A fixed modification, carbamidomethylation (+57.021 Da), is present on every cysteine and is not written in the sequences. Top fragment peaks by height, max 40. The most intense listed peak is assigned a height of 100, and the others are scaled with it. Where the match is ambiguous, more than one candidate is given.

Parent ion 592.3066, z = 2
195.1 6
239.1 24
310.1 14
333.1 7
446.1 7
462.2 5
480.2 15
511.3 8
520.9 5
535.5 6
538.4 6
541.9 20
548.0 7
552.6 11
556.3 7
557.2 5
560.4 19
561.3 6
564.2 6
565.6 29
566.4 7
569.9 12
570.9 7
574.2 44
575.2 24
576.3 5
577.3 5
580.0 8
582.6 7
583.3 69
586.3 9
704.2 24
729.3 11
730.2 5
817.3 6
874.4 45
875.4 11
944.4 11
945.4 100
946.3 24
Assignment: THAGIEQ[Deamidated]AISR
P(correct): 90%
Modified residues: deamidation on Q7
Elemental formula: C49H82N16O18
Precursor error: -0.6 ppm
Matched intensity: 61%
Backbone bonds with an ion: 7 of 10
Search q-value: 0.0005
Taxon: Escherichia coli
Assignments: [(446.1, "y4"), (575.2, "y5"), (704.2, "y6"), (817.3, "y7"), (874.4, "y8"), (945.4, "y9"), (541.9, "y10++"), (239.1, "b2"), (310.1, "b3"), (480.2, "b5"), (462.2, "b5-H2O"), (583.3, "p-H2O++"), (576.3, "y5 isotope"), (875.4, "y8 isotope"), (946.3, "y9 isotope")]

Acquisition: Species: Escherichia coli. Conditions of this sample: method: C18 nanoLC, Orbitrap Fusion Lumos, positive mode, DDA CID. Digestion: trypsin. Fragmented by CID. Low-resolution MS/MS; allow 0.5 m/z on fragment masses.